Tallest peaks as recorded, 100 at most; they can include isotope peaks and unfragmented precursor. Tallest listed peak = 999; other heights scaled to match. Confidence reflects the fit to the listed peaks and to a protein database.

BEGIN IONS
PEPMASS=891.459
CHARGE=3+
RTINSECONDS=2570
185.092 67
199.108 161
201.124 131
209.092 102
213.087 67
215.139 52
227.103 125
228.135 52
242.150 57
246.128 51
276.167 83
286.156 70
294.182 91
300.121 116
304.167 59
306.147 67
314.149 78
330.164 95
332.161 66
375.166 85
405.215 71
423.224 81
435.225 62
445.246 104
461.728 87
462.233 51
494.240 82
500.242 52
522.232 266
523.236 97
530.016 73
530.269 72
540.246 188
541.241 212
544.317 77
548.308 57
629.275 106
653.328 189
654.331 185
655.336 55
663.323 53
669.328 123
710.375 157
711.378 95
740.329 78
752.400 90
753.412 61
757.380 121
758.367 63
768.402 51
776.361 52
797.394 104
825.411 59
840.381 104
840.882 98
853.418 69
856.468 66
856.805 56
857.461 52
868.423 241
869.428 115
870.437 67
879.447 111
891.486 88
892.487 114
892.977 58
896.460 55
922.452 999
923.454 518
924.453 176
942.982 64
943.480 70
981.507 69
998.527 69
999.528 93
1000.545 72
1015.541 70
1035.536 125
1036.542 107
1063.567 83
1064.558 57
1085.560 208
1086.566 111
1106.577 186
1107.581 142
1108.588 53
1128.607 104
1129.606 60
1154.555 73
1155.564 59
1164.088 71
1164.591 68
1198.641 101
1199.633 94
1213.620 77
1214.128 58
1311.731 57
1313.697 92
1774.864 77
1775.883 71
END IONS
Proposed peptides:
  EPPSFLVKPEWQQAIPDSTVEFK, 90%
PTMs: none
Formula: C125H186N28O37
Calculated mass: 2671.3534 Da
Bonds covered: 8 of 22
Measured neutral mass: 2671.355 Da
Stretches of unproven order: E1-P2, P3-K8, P9-Q13, P16-D17, S18-V20, F22-K23
Assignments:
mz,ion
199.11,a2
209.09,b2-H2O
227.10,b2
294.18,y2
300.12,internal-PDS
306.15,b3-H2O
314.15,internal-PSF-H2O
330.16,internal-TVE
332.16,internal-PSF
405.22,y3-H2O
423.22,y3
445.25,internal-PSFL
461.73,y8++
462.23,y8++ M+1
540.25,b5-H2O
541.24,internal-PEWQ
544.32,internal-PSFLV
629.28,internal-PDSTVE
653.33,b6-H2O
710.38,y6
711.38,y6 M+1
752.40,b7-H2O
922.45,y8
923.45,y8 M+1
924.45,y8 M+2
942.98,y16-H2O++
943.48,y16-H2O++ M+1
1035.54,y9
1036.54,y9 M+1
1106.58,y10
1107.58,y10 M+1
1108.59,y10 M+2
1774.86,y15

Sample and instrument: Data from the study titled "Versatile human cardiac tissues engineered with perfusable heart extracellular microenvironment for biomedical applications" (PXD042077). Species of origin: Sus scrofa domesticus. Porcine hearts decellularized and processed to ECM hydrogel; bottom-up proteomics digestion; LC-MS/MS on Q Exactive HF. Sample conditions: material: decellularized heart extracellular matrix hydrogel. Proteins were digested with trypsin. Which instrument and fragmentation? Q Exactive HF and HCD.